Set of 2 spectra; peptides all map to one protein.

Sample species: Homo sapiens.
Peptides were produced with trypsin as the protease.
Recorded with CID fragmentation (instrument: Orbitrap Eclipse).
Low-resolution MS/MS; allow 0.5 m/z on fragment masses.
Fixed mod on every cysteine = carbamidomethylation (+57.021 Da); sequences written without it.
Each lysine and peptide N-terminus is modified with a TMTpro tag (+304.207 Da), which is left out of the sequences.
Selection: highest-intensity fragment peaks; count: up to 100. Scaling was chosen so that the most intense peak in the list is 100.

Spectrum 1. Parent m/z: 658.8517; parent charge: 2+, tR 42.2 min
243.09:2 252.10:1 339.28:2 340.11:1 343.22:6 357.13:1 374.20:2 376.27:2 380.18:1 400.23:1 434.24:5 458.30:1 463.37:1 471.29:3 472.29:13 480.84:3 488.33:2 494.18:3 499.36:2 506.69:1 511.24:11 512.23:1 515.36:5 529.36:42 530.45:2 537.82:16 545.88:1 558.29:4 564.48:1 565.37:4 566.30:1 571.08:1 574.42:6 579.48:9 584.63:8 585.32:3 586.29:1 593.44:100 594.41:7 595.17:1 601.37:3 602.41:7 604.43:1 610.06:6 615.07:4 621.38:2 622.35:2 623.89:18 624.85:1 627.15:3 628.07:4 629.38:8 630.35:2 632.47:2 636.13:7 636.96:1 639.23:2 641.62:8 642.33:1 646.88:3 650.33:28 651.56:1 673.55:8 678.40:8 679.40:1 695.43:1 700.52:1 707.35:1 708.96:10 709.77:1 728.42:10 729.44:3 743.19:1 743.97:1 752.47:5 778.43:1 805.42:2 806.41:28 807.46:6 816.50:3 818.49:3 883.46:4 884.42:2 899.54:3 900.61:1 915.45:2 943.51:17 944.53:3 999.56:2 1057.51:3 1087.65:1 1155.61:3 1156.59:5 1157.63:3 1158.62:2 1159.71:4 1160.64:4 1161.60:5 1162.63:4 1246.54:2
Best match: EMLQHNQL (99%)
Explained peaks: 243.09 = y2-17, 374.20 = y3, 434.24 = b1, 472.29 = b5^2, 494.18 = y4-17, 511.24 = y4, 512.23 = y4 iso1, 529.36 = b6^2, 565.37 = b2, 566.30 = b2 iso1, 593.44 = b7^2, 639.23 = y5, 678.40 = b3, 679.40 = b3 iso1, 752.47 = y6, 806.41 = b4, 807.46 = b4 iso1, 883.46 = y7, 884.42 = y7 iso1, 943.51 = b5, 944.53 = b5 iso1, 1057.51 = b6

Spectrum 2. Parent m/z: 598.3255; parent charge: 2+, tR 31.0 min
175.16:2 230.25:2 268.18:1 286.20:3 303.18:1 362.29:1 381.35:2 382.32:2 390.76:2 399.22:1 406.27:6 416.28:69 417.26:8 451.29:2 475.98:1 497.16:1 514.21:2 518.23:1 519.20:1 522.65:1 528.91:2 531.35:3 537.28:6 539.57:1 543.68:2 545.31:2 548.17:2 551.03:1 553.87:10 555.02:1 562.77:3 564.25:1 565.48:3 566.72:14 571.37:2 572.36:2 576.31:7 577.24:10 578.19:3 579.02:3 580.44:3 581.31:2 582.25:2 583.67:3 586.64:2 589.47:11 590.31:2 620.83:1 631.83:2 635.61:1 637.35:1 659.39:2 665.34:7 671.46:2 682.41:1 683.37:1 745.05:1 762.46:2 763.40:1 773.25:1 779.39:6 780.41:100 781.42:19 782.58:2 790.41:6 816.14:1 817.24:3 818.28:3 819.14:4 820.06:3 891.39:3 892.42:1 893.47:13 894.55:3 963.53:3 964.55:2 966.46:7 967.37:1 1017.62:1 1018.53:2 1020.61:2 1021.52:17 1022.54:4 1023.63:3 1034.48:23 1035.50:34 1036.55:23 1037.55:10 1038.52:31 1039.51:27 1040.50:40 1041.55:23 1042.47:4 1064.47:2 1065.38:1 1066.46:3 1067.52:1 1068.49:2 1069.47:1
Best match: TMQDLQR (99%)
Explained peaks: 175.16 = y1, 286.20 = y2-17, 406.27 = b1, 416.28 = y3, 417.26 = y3 iso1, 531.35 = y4, 537.28 = b2, 589.47 = parent-18^2, 665.34 = b3, 762.46 = b4-18, 780.41 = b4, 781.42 = b4 iso1, 790.41 = y6, 893.47 = b5, 894.55 = b5 iso1, 1021.52 = b6, 1022.54 = b6 iso1

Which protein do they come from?
Retinol-binding protein 3 (RBP3, P10745).

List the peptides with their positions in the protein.
TMQDLQR (858-864), EMLQHNQL (1228-1235).

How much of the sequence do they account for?
15 of 1247 residues covered (1%).